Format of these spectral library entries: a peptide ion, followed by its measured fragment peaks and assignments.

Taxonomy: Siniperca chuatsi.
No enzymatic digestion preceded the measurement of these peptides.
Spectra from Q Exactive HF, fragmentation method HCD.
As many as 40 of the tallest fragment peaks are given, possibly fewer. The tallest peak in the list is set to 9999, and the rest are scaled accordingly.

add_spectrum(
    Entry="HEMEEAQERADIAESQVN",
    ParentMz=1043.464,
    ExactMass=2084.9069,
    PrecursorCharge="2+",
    peak_list=[(1819.821, 747, "y16"), (1639.698, 869, "b14"), (1510.661, 660, "b13"), (1439.624, 924, "b12"), (1326.539, 1604, "b11"), (1034.950, 3254, "parent-NH3++"), (1034.459, 792, "parent-H2O++"), (977.435, 3061, "b17++"), (968.927, 658, "b17-NH3++"), (963.439, 991), (927.901, 5317, "b16++"), (918.895, 3374, "b16-H2O++"), (913.903, 1171), (872.383, 2180), (863.872, 2798, "b15++"), (863.379, 768), (855.354, 1628, "b15-NH3++"), (854.866, 1355, "b15-H2O++"), (820.355, 3188, "b14++"), (755.833, 1726, "b13++"), (727.271, 856, "b6"), (720.315, 1315, "b12++"), (663.773, 1689, "b11++"), (656.233, 1295, "b5"), (527.192, 1565, "b4"), (515.245, 645), (398.150, 1306, "b3"), (380.138, 2237, "b3-H2O"), (342.177, 658, "y3-H2O"), (327.130, 699), (315.166, 1120, "int(SQV)"), (267.109, 9999, "b2"), (249.098, 2467, "b2-H2O"), (239.114, 2636, "a2"), (232.129, 2184, "y2"), (221.103, 684), (216.098, 2165, "int(SQ)"), (133.061, 1775, "y1"), (110.072, 6152, "imm(H)"), (101.071, 653, "imm(Q)")]
)
Probability: 99%